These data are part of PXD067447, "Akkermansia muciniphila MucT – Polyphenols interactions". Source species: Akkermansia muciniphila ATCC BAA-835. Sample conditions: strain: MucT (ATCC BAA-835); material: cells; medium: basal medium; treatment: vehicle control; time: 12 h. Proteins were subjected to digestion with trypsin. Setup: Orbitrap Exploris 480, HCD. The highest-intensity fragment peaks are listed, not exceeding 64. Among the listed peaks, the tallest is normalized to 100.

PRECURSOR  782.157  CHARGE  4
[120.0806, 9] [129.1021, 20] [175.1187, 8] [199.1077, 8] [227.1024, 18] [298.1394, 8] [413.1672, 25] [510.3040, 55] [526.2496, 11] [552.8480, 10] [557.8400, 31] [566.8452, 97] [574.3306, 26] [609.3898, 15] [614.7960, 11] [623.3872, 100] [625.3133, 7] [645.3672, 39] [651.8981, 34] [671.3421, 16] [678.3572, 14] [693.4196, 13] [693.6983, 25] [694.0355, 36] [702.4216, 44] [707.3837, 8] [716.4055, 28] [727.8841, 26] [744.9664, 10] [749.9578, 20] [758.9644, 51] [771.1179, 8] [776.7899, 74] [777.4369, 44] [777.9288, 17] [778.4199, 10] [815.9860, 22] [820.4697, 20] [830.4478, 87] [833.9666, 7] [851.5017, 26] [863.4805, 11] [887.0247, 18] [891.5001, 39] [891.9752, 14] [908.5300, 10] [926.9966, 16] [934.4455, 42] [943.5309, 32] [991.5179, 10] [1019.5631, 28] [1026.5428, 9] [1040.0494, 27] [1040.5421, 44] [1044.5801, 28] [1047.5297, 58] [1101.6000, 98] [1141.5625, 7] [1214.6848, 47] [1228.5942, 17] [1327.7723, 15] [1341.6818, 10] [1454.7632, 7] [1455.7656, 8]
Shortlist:
1. FLERVDACLPEADLVLLSDYGKGLFEGR | 98%
Theoretical neutral mass: 3124.5903 Da | Matched intensity: 29% | Cleavages seen: 14 of 27 | Protein: Bifunctional protein HldE (hldE, B2UNE1) | Observed mass: 3124.599 Da | Residues the ladder does not order: F1-V5, D6-C8, A12-D13, L14-V15, G21-K22, G23-G27
Fragment ions:
- imm F, 120.08
- y1, 175.12
- PEA internal, 298.14
- PEAD internal, 413.17
- PEADL internal, 526.25
- y11++, 614.80
- b5, 645.37
- y12++, 671.34
- y6, 678.36
- y19+++, 693.70
- y19+++ M+1, 694.04
- y13++, 727.88
- y15++, 833.97
- y8, 863.48
- y17++, 927.00
- b8, 934.45
- y18++, 991.52
- y9, 1026.54
- y19++, 1040.05
- y19++ M+1, 1040.54
- b9, 1047.53
- y10, 1141.56
- y11, 1228.59
- y12, 1341.68
- y13, 1454.76
- y13 M+1, 1455.77